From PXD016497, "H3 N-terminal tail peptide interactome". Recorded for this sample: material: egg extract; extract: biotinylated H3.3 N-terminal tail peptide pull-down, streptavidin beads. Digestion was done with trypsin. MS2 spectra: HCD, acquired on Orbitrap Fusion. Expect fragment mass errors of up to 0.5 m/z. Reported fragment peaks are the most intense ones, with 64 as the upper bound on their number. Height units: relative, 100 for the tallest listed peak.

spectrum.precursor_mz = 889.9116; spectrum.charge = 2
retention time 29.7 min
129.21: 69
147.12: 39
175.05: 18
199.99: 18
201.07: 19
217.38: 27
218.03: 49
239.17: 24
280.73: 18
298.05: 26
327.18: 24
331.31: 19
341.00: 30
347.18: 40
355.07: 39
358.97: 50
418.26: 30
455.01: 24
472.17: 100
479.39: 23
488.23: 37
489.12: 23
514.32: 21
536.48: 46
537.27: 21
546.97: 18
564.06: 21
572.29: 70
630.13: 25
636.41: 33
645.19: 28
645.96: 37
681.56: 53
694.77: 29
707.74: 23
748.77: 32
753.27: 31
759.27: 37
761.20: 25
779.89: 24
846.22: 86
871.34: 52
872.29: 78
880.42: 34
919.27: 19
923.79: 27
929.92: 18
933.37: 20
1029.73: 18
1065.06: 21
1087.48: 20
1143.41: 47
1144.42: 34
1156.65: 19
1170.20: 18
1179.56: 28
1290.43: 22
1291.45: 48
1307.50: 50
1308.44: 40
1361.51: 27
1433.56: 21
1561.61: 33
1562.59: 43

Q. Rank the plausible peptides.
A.
* READGTESPEAFAAEAK | near certain

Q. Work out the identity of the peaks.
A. {"129.21": "a1+", "147.12": "y1+", "199.99": "y2-H2O+", "201.07": "y2-NH3+", "218.03": "y2+", "347.18": "y3+", "418.26": "y4+", "455.01": "b4-NH3+", "472.17": "b4+", "572.29": "b11++", "630.13": "b6+", "636.41": "y6+", "645.96": "b12++", "759.27": "b7+", "846.22": "b8+", "933.37": "y9+", "1143.41": "b11+", "1144.42": "b11+ 13C", "1290.43": "b12+", "1307.50": "y13+", "1308.44": "y13+ 13C", "1361.51": "b13+", "1561.61": "b15+"}

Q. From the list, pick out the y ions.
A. y1, y2, y3, y4, y6, y9 and y13.